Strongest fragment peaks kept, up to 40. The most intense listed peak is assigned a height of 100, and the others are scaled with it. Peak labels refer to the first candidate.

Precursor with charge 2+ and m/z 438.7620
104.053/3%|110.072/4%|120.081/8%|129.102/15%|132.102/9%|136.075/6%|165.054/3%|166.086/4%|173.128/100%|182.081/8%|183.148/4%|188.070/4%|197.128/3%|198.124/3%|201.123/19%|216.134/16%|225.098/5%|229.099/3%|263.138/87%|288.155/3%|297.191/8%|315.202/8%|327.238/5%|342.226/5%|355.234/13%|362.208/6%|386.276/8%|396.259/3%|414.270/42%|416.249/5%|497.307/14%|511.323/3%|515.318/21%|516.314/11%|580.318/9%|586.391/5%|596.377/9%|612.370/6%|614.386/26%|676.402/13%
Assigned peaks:
| m/z | ion |
|---|---|
| 166.086 | y1+ |
| 263.138 | y2+ |
| 362.208 | y3+ |
| 676.402 | y6+ |
| 201.123 | b2+ |
| 288.155 | b3+ |
| 416.249 | b4+ |
| 515.318 | b5+ |
| 614.386 | b6+ |
| 497.307 | b5-H2O+ |
| 596.377 | b6-H2O+ |
| 173.128 | a2+ |
| 586.391 | a6+ |
| 197.128 | internal VP |
| 198.124 | internal SK-H2O |
| 216.134 | internal SK |
| 297.191 | internal SKV-H2O |
| 315.202 | internal SKV |
| 327.238 | internal KVV |
| 414.270 | internal SKVV |
| 120.081 | immonium F |
Proposed sequence: SLSKVVPF - secure
Modifications: none
Chemical formula: C42H69N9O11
Precursor error: -2.5 ppm
Share of listed intensity explained: 77%
Bond coverage: 6 of 7
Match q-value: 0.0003
Protein: Phosphatidylserine lipase ABHD16A (ABHD16A, O95870)
Residues: 89-96
Protein's organism: Homo sapiens

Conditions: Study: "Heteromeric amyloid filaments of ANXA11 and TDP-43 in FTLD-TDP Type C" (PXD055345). The sample is from Homo sapiens. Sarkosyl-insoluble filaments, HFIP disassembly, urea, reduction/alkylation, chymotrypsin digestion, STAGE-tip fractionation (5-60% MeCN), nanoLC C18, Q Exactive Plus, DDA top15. Recorded for this sample: material: prefrontal cortex, sarkosyl-insoluble filament extract; clinical group: FTLD-TDP type C; extract: sarkosyl-insoluble, chymotrypsin digest; fraction: 1. Digestion of the proteins employed chymotrypsin. These are HCD spectra acquired on Q Exactive Plus.